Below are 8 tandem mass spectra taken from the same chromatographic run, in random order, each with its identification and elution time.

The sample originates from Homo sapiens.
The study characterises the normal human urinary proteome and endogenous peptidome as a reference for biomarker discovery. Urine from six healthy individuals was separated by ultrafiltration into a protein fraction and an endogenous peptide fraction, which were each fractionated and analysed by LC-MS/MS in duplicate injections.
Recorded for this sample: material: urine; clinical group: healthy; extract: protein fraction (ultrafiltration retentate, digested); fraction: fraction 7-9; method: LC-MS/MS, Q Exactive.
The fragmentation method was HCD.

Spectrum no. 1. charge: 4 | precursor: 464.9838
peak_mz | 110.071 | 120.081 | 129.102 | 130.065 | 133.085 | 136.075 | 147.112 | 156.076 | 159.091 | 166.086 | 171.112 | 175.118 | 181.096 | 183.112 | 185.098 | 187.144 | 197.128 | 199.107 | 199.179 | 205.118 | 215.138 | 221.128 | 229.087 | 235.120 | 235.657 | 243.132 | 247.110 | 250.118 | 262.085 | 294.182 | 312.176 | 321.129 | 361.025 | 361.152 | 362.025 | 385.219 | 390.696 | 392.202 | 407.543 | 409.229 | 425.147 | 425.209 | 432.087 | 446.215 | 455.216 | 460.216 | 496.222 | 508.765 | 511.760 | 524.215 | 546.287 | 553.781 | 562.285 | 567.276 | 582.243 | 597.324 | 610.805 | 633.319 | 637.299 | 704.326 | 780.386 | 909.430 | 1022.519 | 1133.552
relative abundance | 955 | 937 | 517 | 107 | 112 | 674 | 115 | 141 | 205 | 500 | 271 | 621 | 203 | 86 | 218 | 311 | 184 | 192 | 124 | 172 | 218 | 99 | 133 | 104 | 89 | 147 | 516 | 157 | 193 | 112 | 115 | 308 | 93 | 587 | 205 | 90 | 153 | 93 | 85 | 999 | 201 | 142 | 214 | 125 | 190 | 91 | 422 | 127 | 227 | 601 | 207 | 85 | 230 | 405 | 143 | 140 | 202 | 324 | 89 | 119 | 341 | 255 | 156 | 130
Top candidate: VM(ox)NYLPTLEFSHPHR (high)
Peak labels: {"y_1": 175.118, "y_2": 312.176, "y_3": 409.229, "y_3 2+": 205.118, "y_4": 546.287, "y_5": 633.319, "y_6": 780.386, "y_6 2+": 390.696, "y_7": 909.430, "y_7 2+": 455.216, "y_8": 1022.519, "y_8 2+": 511.760, "y_9 2+": 562.285, "y_10 2+": 610.805, "y_10 3+": 407.543, "b_2": 247.110, "b_3": 361.152, "b_4": 524.215, "b_5": 637.299, "y_3-NH3": 392.202, "y_7-H2O 2+": 446.215, "b_2-CH4SO": 183.112, "b_4-CH4SO": 460.216, "a_4": 496.222, "internal-PT-CO": 171.112, "internal-PT-H2O": 181.096, "internal-TL-CO": 187.144, "internal-TL-H2O": 197.128, "internal-PT": 199.107, "internal-TL": 215.138, "internal-LE": 243.132, "internal-M(ox)N": 262.085, "internal-M(ox)NY": 425.147, "immonium H": 110.071, "immonium F": 120.081, "immonium Y": 136.075}
Recorded at 32.8 min

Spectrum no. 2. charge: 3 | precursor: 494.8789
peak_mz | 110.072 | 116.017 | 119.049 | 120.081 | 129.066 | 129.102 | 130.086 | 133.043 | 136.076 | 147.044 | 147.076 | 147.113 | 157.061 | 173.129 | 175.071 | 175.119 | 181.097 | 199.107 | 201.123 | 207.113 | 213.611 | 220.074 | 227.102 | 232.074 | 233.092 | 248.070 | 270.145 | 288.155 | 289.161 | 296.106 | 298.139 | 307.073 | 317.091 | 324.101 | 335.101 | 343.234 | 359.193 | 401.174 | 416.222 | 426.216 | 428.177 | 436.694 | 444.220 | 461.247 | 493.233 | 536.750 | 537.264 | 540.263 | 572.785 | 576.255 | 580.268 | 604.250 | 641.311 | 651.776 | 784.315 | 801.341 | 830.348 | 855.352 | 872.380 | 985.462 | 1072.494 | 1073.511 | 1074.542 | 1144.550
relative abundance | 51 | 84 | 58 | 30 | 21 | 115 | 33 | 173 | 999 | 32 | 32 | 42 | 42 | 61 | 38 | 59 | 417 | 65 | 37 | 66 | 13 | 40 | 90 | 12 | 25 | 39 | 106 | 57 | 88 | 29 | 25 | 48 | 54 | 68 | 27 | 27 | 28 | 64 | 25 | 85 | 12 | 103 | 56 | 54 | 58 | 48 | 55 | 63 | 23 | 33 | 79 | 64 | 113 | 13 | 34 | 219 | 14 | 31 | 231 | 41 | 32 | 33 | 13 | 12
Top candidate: YC(cam)SSLAC(cam)TNHNR (high)
Peak labels: {"y_1": 175.119, "y_2": 289.161, "y_3": 426.216, "y_3 2+": 213.611, "y_4": 540.263, "y_5": 641.311, "y_6": 801.341, "y_6 2+": 401.174, "y_7": 872.380, "y_7 2+": 436.694, "y_8": 985.462, "y_8 2+": 493.233, "y_9": 1072.494, "y_9 2+": 536.750, "y_10 2+": 580.268, "b_2": 324.101, "y_6-NH3": 784.315, "y_7-NH3": 855.352, "y_7-NH3 2+": 428.177, "a_2": 296.106, "internal-SS-CO": 147.076, "internal-SS-H2O": 157.061, "internal-SL-CO": 173.129, "internal-SS": 175.071, "internal-SL": 201.123, "internal-C(cam)S-CO": 220.074, "internal-AC(cam)": 232.074, "internal-C(cam)S": 248.070, "internal-SSL-H2O": 270.145, "internal-SSL": 288.155, "internal-C(cam)SS-H2O": 317.091, "internal-C(cam)SS": 335.101, "internal-SSLA": 359.193, "immonium H": 110.072, "immonium C(cam)": 133.043, "immonium Y": 136.076}
Recorded at 14.5 min

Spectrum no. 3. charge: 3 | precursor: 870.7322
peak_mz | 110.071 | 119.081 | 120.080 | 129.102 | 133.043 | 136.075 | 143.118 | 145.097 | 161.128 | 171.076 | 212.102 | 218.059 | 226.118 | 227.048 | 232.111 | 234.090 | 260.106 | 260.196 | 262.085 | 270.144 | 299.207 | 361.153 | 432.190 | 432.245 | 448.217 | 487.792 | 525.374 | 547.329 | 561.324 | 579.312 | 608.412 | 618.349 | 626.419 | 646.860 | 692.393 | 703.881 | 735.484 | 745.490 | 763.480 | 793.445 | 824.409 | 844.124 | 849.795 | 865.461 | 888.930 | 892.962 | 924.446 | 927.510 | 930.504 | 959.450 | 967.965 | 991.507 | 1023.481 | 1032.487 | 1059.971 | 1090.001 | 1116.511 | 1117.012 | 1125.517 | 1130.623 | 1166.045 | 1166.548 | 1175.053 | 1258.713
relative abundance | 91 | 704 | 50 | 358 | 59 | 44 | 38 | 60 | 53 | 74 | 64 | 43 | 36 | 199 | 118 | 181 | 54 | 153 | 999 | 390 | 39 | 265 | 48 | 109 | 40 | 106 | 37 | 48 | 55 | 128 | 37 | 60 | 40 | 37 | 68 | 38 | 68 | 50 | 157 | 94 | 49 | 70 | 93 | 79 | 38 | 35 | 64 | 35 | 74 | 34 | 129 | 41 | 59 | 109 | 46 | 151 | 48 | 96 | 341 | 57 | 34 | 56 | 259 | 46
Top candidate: TC(cam)VADESAENC(cam)DKSLHTLFGDKL (high)
Peak labels: {"y_2": 260.196, "y_4": 432.245, "y_5": 579.312, "y_6": 692.393, "y_7": 793.445, "y_8": 930.504, "y_10": 1130.623, "y_11": 1258.713, "y_14 2+": 824.409, "y_15 2+": 888.930, "y_16 2+": 924.446, "y_17 2+": 967.965, "y_18 2+": 1032.487, "y_19 2+": 1090.001, "y_20 2+": 1125.517, "y_21 2+": 1175.053, "b_2": 262.085, "b_3": 361.153, "b_4": 432.190, "y_17-NH3 2+": 959.450, "y_18-H2O 2+": 1023.481, "y_20-H2O 2+": 1116.511, "y_20-NH3 2+": 1117.012, "y_21-H2O 2+": 1166.045, "y_21-NH3 2+": 1166.548, "a_2": 234.090, "internal-C(cam)V-CO": 232.111, "internal-C(cam)V": 260.106, "internal-FGDK": 448.217, "immonium H": 110.071, "immonium F": 120.080, "immonium C(cam)": 133.043}
Recorded at 35.6 min

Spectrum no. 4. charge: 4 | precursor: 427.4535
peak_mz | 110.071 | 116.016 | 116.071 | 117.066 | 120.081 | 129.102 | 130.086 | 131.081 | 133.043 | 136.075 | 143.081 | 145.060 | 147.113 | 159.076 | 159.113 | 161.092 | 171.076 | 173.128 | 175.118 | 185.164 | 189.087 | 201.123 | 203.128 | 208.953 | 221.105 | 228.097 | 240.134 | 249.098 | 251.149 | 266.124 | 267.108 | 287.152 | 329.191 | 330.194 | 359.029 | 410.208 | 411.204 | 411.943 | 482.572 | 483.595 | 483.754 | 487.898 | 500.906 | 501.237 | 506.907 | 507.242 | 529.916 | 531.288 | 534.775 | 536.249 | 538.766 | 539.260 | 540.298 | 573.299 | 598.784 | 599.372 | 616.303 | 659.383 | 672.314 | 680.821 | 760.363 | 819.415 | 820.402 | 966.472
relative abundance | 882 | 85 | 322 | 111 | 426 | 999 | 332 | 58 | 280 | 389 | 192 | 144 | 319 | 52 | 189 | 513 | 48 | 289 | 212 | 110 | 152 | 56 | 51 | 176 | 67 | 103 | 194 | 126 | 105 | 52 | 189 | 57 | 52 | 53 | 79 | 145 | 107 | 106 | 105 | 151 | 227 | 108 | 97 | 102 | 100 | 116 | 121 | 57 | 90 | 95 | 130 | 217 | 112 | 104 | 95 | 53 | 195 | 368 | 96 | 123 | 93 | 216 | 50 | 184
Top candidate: TSGTEHQFC(cam)GGRLEK (high)
Peak labels: {"y_1": 147.113, "y_6": 659.383, "y_6 2+": 330.194, "y_7": 819.415, "y_7 2+": 410.208, "y_8": 966.472, "y_10 2+": 616.303, "y_10 3+": 411.204, "y_11 2+": 680.821, "y_12 3+": 487.898, "y_13 3+": 506.907, "b_2": 189.087, "y_1-H2O": 129.102, "y_1-NH3": 130.086, "y_9-H2O 2+": 538.766, "y_9-NH3 2+": 539.260, "y_11-NH3 2+": 672.314, "b_2-H2O": 171.076, "b_3-H2O": 228.097, "a_2": 161.092, "internal-SG-CO": 117.066, "internal-GT-CO": 131.081, "internal-SG": 145.060, "internal-GT": 159.076, "internal-EH-H2O": 249.098, "internal-HQ": 266.124, "internal-EH": 267.108, "immonium H": 110.071, "immonium F": 120.081, "immonium C(cam)": 133.043, "y_13 3+ 13C": 507.242}
Recorded at 16.2 min

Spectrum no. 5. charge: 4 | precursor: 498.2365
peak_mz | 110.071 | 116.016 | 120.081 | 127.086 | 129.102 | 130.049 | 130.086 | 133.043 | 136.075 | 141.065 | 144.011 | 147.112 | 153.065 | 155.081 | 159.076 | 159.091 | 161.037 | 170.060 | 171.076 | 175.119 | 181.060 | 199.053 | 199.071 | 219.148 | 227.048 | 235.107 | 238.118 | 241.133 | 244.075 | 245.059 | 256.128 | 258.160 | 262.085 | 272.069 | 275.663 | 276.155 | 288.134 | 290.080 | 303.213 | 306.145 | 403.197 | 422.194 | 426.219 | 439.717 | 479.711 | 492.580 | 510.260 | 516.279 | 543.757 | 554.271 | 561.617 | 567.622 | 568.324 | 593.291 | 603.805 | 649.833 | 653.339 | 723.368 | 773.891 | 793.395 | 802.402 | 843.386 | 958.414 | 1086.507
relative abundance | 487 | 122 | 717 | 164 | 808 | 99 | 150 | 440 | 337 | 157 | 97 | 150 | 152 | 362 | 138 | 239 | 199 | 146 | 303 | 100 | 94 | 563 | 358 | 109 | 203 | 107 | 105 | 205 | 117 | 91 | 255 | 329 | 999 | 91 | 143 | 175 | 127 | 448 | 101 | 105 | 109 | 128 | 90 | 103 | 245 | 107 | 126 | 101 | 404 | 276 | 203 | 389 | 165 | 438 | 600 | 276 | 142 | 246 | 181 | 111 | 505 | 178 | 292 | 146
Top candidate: C(cam)EPGTFLVKDC(cam)DQHRK (high)
Peak labels: {"y_1": 147.112, "y_2": 303.213, "y_4": 568.324, "y_6": 843.386, "y_6 2+": 422.194, "y_7": 958.414, "y_7 2+": 479.711, "y_8": 1086.507, "y_8 2+": 543.757, "y_9 2+": 593.291, "y_10 2+": 649.833, "y_11 2+": 723.368, "y_12 2+": 773.891, "y_13 2+": 802.402, "y_14 3+": 567.622, "b_2": 290.080, "y_1-H2O": 129.102, "y_1-NH3": 130.086, "y_4-NH3 2+": 276.155, "y_13-H2O 2+": 793.395, "b_2-H2O": 272.069, "a_1": 133.043, "a_2": 262.085, "internal-PG-CO": 127.086, "internal-GT-H2O": 141.065, "internal-PG": 155.081, "internal-GT": 159.076, "internal-PGT-H2O": 238.118, "internal-PGT": 256.128, "internal-GTF-H2O": 288.134, "internal-GTF": 306.145, "internal-PGTF": 403.197, "internal-PGTFL": 516.279, "immonium H": 110.071, "immonium F": 120.081}
Recorded at 20.7 min

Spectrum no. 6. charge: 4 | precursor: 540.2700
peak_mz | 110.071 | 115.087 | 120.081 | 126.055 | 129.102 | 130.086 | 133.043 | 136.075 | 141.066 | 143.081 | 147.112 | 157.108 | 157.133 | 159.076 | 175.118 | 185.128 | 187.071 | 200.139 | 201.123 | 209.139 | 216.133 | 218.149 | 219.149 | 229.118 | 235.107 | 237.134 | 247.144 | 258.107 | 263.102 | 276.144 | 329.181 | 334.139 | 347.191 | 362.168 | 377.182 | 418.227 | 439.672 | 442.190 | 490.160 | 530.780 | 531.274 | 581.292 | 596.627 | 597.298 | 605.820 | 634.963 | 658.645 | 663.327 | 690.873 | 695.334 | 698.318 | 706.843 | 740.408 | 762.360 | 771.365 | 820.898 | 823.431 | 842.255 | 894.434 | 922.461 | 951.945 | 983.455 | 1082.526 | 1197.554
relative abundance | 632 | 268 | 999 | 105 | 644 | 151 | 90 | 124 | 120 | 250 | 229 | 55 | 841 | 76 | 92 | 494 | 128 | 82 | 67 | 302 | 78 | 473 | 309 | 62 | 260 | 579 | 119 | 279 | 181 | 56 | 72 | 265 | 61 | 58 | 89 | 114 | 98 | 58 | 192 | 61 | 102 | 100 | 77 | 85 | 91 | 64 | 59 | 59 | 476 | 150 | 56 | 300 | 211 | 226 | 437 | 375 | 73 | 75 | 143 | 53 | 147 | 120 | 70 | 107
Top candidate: LAADFVESKDVC(cam)KNYAEAK (high)
Peak labels: {"y_1": 147.112, "y_2": 218.149, "y_3": 347.191, "y_4": 418.227, "y_5": 581.292, "y_6": 695.334, "y_7": 823.431, "y_8": 983.455, "y_9": 1082.526, "y_10": 1197.554, "y_11 2+": 663.327, "y_12 2+": 706.843, "y_13 2+": 771.365, "y_14 2+": 820.898, "y_15 2+": 894.434, "y_15 3+": 596.627, "y_16 2+": 951.945, "y_16 3+": 634.963, "y_17 3+": 658.645, "b_2": 185.128, "y_1-H2O": 129.102, "y_1-NH3": 130.086, "y_2-H2O": 200.139, "y_2-NH3": 201.123, "y_3-H2O": 329.181, "y_13-H2O 2+": 762.360, "a_2": 157.133, "internal-AA-CO": 115.087, "internal-AA": 143.081, "internal-AD-CO": 159.076, "internal-AD": 187.071, "internal-SK": 216.133, "internal-FV-CO": 219.149, "internal-VE": 229.118, "internal-YA": 235.107, "internal-FV": 247.144, "internal-AAD": 258.107, "internal-DF": 263.102, "internal-ADF": 334.139, "internal-DFV": 362.168, "immonium F": 120.081, "immonium C(cam)": 133.043, "immonium Y": 136.075}
Recorded at 25.0 min

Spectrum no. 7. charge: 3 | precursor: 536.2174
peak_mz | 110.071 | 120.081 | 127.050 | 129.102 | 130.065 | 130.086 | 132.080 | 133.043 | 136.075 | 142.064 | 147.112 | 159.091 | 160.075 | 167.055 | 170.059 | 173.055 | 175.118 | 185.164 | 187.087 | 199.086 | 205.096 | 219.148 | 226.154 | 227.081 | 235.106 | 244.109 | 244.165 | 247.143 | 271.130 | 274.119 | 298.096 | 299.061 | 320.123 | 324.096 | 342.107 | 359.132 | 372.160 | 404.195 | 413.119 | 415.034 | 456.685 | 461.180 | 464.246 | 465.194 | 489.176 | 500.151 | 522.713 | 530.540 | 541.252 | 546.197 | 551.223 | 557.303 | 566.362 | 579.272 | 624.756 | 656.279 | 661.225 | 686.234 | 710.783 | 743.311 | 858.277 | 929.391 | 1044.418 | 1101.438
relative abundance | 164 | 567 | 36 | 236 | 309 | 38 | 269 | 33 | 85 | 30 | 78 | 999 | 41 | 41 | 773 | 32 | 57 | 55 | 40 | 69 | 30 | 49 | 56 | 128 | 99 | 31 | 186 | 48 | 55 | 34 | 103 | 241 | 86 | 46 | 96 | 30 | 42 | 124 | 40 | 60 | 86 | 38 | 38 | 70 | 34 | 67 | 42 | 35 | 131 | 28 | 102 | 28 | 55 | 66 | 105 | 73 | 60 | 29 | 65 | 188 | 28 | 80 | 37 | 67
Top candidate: WGDFGDWSDHC(cam)PK (high)
Peak labels: {"y_1": 147.112, "y_2": 244.165, "y_3": 404.195, "y_4": 541.252, "y_4 2+": 271.130, "y_5": 656.279, "y_6": 743.311, "y_6 2+": 372.160, "y_7": 929.391, "y_7 2+": 465.194, "y_8": 1044.418, "y_8 2+": 522.713, "y_9": 1101.438, "y_9 2+": 551.223, "y_10 2+": 624.756, "y_12 2+": 710.783, "b_2": 244.109, "b_3": 359.132, "y_1-H2O": 129.102, "y_1-NH3": 130.086, "y_2-H2O": 226.154, "y_7-NH3 2+": 456.685, "precursor-NH3 3+": 530.540, "internal-GD": 173.055, "internal-FG": 205.096, "internal-WS": 274.119, "internal-HC(cam)": 298.096, "internal-GDF": 320.123, "internal-SDHC(cam)": 500.151, "immonium H": 110.071, "immonium F": 120.081, "immonium C(cam)": 133.043, "immonium W": 159.091}
Recorded at 33.4 min

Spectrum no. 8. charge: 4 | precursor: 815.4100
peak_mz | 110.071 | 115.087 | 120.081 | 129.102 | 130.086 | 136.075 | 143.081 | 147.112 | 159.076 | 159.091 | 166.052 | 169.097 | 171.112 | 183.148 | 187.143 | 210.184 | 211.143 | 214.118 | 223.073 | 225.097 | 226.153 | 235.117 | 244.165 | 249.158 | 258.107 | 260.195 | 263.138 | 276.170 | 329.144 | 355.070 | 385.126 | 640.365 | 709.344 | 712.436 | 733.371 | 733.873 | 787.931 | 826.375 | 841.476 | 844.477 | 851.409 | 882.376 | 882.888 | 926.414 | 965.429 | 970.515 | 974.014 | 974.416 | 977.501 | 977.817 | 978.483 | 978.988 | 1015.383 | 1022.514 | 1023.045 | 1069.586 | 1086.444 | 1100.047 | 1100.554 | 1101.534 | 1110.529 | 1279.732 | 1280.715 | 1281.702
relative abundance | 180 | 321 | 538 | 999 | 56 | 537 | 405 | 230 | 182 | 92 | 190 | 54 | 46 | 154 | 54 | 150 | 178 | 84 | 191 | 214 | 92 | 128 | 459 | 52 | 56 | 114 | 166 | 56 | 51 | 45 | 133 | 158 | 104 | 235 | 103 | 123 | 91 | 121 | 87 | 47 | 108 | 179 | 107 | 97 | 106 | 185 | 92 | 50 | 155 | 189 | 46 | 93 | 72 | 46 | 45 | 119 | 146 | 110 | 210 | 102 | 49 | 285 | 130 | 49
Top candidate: AAADPHEC(cam)YAKVFDEFKPLVEEPQNLIK (high)
Peak labels: {"y_1": 147.112, "y_2": 260.195, "y_3 2+": 187.143, "y_4 2+": 244.165, "y_6": 712.436, "y_7": 841.476, "y_8": 970.515, "y_9": 1069.586, "y_11": 1279.732, "y_11 2+": 640.365, "y_17 2+": 1023.045, "y_24 3+": 977.501, "b_2": 143.081, "b_3": 214.118, "b_4": 329.144, "b_9": 1015.383, "b_10": 1086.444, "b_16 2+": 926.414, "y_1-H2O": 129.102, "y_1-NH3": 130.086, "a_2": 115.087, "internal-PL-CO": 183.148, "internal-PL": 211.143, "internal-KP": 226.153, "internal-PH": 235.117, "internal-AAD": 258.107, "internal-FK": 276.170, "immonium H": 110.071, "immonium F": 120.081, "immonium Y": 136.075}
Recorded at 43.4 min